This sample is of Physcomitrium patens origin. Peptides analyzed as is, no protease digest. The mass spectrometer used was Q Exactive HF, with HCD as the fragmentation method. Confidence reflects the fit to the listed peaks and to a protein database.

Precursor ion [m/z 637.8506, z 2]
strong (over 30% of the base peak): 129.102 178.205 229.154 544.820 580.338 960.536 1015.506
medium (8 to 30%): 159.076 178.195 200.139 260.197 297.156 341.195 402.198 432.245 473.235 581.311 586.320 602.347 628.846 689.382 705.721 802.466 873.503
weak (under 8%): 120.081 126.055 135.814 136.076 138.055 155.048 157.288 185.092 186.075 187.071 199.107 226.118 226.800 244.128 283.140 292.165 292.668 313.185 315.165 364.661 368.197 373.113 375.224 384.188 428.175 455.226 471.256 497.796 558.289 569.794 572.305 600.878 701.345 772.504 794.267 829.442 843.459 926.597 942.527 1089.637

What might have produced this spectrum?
{"DAKSALSGLGDKL": "99%"}

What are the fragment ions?
260.197 y2
375.224 y3
432.245 y4
602.347 y6
689.382 y7
802.466 y8
873.503 y9
960.536 y10
544.820 y11^2+
580.338 y12^2+
187.071 b2
315.165 b3
402.198 b4
473.235 b5
586.320 b6
843.459 b9
1015.506 b11
572.305 b12^2+
942.527 y10-18
297.156 b3-18
384.188 b4-18
455.226 b5-18
159.076 a2
628.846 precursor-18^2+
200.139 internal AK
244.128 internal DK

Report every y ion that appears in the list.
y2, y3, y4, y6, y7, y8, y9, y10, y11 and y12.